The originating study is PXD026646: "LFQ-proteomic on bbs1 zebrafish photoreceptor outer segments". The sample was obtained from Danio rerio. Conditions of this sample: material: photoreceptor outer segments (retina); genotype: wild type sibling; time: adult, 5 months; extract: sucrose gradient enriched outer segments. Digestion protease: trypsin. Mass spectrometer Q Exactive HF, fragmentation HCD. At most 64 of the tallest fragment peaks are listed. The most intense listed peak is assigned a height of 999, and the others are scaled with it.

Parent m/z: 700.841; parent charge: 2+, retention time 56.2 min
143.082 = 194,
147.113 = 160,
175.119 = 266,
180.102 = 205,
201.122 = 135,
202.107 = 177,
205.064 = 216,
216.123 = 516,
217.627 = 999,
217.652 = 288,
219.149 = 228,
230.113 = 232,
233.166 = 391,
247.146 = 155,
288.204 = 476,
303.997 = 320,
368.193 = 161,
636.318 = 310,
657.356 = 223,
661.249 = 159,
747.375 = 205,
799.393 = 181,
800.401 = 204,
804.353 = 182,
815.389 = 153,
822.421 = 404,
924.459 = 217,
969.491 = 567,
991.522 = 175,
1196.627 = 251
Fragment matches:
- y1, 147.113
- y6, 636.318
- y7++, 368.193
- y8, 822.421
- y9, 969.491
- y12, 1196.627
- b2, 205.064
- y2-NH3, 201.122
Candidate: GM[Oxidation]GGLFSVSETTAK, very likely
Molecular formula: C59H97N15O22S
Cleavages seen: 6 of 13
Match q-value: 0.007
Species: Danio rerio
Order not shown by the fragments: G1-M2, G3-L5, S9-A13